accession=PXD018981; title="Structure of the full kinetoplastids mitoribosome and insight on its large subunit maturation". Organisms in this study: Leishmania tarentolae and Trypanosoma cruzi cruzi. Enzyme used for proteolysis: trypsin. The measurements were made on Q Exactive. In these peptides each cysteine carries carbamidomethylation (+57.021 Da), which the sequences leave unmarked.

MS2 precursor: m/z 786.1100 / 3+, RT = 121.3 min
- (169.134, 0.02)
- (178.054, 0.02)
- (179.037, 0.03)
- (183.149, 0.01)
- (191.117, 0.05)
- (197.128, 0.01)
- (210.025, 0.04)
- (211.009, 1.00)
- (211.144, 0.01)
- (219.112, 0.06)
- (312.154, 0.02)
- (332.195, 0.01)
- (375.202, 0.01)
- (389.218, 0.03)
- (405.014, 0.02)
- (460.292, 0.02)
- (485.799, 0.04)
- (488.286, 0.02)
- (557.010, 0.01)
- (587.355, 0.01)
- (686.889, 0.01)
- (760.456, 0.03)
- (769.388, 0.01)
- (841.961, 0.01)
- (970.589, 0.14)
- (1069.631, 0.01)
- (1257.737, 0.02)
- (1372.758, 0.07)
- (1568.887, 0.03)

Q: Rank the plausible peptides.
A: AFIGVVSNPVN(+0.98)STVPIAAETLKK
Conf.: almost certain
Other candidates: nothing close

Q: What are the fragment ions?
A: a2 191.117 | b2 219.112 | int. PVN(+0.98) 312.154 | b3 332.195 | b4 389.218 | a5 460.292 | y9^2+ 485.799 | b5 488.286 | b6 587.355 | y13^2+ 686.889 | y7 760.456 | y16^2+ 841.961 | y9 970.589 | y12 1257.737 | y13 1372.758 | y15 1568.887

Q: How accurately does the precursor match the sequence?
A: m/z (calc) = 786.1089; error = +1.4 ppm.

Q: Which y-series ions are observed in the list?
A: y7, y9, y12, y13, y15 and y16.

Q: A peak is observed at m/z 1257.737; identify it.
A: Peak at m/z 1257.737, assigned y12: the last 12 residues (STVPIAAETLKK), charge 1+.

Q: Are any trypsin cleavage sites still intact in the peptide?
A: n = 1; after K22.